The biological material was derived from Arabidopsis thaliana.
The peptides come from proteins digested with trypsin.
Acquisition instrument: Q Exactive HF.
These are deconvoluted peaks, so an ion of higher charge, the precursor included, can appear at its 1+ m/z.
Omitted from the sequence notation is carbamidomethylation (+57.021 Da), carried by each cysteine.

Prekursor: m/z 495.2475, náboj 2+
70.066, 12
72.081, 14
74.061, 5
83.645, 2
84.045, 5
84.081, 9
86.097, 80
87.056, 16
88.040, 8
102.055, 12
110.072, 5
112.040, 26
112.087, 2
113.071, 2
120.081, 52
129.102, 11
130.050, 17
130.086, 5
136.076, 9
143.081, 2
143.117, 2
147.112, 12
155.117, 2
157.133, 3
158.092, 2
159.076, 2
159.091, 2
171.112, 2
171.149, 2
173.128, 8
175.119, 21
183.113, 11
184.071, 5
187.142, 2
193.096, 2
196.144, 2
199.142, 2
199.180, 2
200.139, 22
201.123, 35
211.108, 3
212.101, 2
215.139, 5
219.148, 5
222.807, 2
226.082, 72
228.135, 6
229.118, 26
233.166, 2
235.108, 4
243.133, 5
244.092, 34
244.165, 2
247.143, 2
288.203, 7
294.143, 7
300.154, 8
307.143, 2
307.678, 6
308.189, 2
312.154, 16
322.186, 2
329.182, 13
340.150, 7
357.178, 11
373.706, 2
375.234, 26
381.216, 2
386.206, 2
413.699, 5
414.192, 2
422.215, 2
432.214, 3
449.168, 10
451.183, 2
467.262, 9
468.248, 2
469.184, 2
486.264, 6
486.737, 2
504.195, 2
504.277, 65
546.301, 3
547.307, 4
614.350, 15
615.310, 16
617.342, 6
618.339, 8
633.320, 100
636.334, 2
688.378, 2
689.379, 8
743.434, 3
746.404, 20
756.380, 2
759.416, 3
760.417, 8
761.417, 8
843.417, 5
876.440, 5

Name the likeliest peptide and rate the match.
1) [Acetyl]-SNLEESLR: 99%

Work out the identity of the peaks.
633.320 (y5), 86.097 (immonium L/I), 226.082 (b2-18), 504.277 (y4), 201.123 (internal SL), 244.092 (b2), 375.234 (y3), 200.139 (internal NL-28), 175.119 (y1), 746.404 (y6), 130.050 (b1), 87.056 (immonium N), 615.310 (y5-18), 329.182 (a3), 102.055 (a1), 183.113 (internal SL-18), 357.178 (b3), 173.128 (internal SL-28), 288.203 (y2), 340.150 (b3-17), 486.264 (y4-18), 228.135 (internal NL), 243.133 (internal LE), 84.045 (immonium E-18), 843.417 (y7-17), 215.139 (internal LE-28), 422.215 (y7-17^2), 158.092 (y1-17), 486.737 (parent-17^2), 112.087 (immonium R-17), 373.706 (y6^2)